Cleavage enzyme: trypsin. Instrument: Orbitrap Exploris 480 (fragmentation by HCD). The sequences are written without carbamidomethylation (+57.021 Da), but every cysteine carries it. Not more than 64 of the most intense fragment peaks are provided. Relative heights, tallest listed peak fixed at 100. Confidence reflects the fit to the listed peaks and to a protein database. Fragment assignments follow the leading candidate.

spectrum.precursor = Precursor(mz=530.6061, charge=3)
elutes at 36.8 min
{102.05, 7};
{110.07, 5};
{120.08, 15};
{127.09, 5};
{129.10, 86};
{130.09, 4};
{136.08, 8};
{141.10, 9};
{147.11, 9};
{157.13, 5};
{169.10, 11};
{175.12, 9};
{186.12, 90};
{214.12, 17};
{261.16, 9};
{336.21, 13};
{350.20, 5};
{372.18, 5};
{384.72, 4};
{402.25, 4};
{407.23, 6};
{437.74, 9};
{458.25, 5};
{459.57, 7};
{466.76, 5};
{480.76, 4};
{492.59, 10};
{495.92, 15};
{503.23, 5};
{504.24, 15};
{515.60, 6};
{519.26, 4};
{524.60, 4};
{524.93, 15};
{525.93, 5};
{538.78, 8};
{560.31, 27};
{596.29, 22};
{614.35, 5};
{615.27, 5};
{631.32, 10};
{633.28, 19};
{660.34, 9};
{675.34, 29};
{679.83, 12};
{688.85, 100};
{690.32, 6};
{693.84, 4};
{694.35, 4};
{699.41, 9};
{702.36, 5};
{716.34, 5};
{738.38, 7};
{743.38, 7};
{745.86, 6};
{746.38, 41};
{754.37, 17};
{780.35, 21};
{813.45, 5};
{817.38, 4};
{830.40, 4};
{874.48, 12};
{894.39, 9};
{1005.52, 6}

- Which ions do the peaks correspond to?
  688.85 = y13++ | 186.12 = a2+ | 746.38 = y7+ | 675.34 = y6+ | 560.31 = y5+ | 596.29 = y11++ | 214.12 = b2+ | 524.93 = precursor-NH3+++ | 874.48 = y8+ | 492.59 = y14+++ | 660.34 = y12++ | 175.12 = y1+ | 437.74 = y8++ | 538.78 = y10++ | 459.57 = y13+++ | 738.38 = y14++ | 1005.52 = y9+ | 716.34 = b7+ | 372.18 = internal-GKDA | 524.60 = precursor-H2O+++ | 402.25 = y3+

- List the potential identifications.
  NVGKDAMKADGTINR
Probability correct: 99%